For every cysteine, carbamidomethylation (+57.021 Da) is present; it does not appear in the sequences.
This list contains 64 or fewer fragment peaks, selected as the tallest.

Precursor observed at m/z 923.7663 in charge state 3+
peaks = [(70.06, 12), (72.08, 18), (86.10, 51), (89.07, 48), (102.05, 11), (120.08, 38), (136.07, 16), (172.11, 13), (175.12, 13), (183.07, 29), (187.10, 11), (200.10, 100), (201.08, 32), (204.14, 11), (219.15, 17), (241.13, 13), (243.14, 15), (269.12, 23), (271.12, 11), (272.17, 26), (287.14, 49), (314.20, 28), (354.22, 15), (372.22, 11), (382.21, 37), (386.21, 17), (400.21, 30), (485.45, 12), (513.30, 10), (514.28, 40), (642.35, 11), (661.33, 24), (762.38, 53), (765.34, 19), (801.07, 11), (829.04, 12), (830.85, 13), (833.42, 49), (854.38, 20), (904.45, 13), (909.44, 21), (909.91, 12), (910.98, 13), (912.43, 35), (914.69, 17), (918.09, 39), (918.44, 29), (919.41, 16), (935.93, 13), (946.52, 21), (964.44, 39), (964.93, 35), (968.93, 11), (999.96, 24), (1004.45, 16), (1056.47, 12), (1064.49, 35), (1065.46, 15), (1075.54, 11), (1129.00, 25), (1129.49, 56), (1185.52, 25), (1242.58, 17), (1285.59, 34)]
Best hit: AQSLLEEAGYGDGFSFELATFQNPR and a sodium ion in place of a proton (+21.982 Da), position not fixed by the fragments
Probability correct: 0.90
Protein: ABC transporter substrate-binding protein (oppA, I3R270)
Protein's organism: Haloferax mediterranei
Measured neutral mass: 2768.277 Da
Annotated peaks: 70.06 Imm-P, 86.10 Imm-L/I, 120.08 Imm-F, 136.07 Imm-Y, 172.11 a2, 175.12 y1, 183.07 b2-NH3, 200.10 b2, 243.14 int LE, 269.12 b3-H2O, 272.17 y2, 287.14 b3, 372.22 a4, 382.21 b4-H2O, 386.21 y3, 400.21 b4, 513.30 b5, 514.28 y4, 642.35 b6, 661.33 y5, 762.38 y6, 833.42 y7, 854.38 y15(2+), 918.09 prec-NH3(3+), 935.93 y16(2+), 946.52 y8, 964.44 y17(2+), 999.96 y18(2+), 1064.49 y19(2+), 1075.54 y9, 1129.00 y20(2+), 1129.49 y20(2+) iso1, 1185.52 y21(2+), 1285.59 y23(2+)

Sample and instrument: This one is from Haloferax mediterranei ATCC 33500. Sample conditions: strain: R-4 (ATCC 33500); material: membrane fraction (detergent micelles); genotype: wild type; treatment: anaerobic with 50 mM nitrate (denitrifying); time: 6 days anaerobic incubation; medium: 20% salt water with 0.5% yeast extract; extract: Triton X-100 solubilised membrane proteins; method: reversed-phase peptide LC, positive ESI QTOF, Auto MS/MS. The proteins underwent trypsin digestion. The data were collected using CID fragmentation.